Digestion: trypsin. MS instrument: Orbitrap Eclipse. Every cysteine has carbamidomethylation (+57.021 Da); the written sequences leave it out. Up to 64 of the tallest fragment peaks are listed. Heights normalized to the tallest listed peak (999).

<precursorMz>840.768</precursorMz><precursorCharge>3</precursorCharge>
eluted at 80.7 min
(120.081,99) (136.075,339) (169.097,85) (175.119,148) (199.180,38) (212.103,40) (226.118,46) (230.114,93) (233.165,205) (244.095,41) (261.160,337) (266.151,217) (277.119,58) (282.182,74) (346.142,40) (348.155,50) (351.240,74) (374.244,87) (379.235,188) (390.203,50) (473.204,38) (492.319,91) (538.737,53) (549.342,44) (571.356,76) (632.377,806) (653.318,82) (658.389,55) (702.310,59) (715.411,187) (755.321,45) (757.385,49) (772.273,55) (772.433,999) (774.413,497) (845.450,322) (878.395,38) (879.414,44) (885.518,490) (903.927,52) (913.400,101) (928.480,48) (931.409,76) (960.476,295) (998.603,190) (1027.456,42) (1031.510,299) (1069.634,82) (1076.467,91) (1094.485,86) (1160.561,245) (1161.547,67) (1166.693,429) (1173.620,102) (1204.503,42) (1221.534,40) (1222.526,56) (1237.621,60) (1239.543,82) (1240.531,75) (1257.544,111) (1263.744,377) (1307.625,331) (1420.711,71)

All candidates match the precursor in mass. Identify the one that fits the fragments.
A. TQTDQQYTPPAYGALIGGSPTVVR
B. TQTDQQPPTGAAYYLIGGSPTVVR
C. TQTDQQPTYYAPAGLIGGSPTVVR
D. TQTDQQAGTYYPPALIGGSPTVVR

D, i.e. TQTDQQAGTYYPPALIGGSPTVVR.

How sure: 0.90
Peaks accounted for: 175.119 [y1] | 571.356 [y5] | 658.389 [y6] | 715.411 [y7] | 772.433 [y8] | 885.518 [y9] | 998.603 [y10] | 1069.634 [y11] | 1166.693 [y12] | 1263.744 [y13] | 632.377 [y13²⁺] | 230.114 [b2] | 702.310 [b6] | 931.409 [b9] | 1094.485 [b10] | 1257.544 [b11] | 212.103 [b2-H2O] | 913.400 [b9-H2O] | 1076.467 [b10-H2O] | 169.097 [PA internal] | 244.095 [DQ internal] | 266.151 [PPA internal] | 282.182 [PAL internal] | 379.235 [PPAL internal] | 492.319 [PPALI internal] | 549.342 [PPALIG internal] | 136.075 [immonium Y]